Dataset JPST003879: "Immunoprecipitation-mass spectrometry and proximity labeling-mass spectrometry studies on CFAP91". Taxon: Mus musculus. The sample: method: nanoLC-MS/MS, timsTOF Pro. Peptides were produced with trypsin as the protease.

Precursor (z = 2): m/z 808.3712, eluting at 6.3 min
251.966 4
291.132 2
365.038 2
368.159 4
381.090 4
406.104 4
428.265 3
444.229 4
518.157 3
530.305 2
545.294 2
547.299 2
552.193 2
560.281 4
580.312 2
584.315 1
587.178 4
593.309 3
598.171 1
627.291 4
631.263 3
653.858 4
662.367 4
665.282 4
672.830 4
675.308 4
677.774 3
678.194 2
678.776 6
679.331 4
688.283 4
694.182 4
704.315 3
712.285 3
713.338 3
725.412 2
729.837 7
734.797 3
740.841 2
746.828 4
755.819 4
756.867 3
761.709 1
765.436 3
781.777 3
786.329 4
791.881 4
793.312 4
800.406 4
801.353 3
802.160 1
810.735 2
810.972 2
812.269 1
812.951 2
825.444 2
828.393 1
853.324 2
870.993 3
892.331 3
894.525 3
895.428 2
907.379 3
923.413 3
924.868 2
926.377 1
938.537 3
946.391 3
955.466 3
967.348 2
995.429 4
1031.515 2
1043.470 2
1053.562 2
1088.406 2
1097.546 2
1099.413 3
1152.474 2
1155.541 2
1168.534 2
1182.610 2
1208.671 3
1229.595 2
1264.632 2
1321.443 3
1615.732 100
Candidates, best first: {"SADC[+57.0215]EDITNHNVLK": "90%"}
Calculated mass: 1614.7308 Da | Intensity explained: 35% | Bond coverage: 6 of 13 | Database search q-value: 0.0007 | Source protein: Zona pellucida-binding protein 2 (Zpbp2, Q6X786) | Observed mass: 1614.728 Da | Residues the ladder does not order: S1-C4, N9-V12, L13-K14
Explained peaks: 825.444 (y(7)), 938.537 (y(8)), 1053.562 (y(9)), 1182.610 (y(10)), 678.194 (b(6)), 892.331 (b(8)), 678.776 (b(12)²⁺), 1615.732 (p)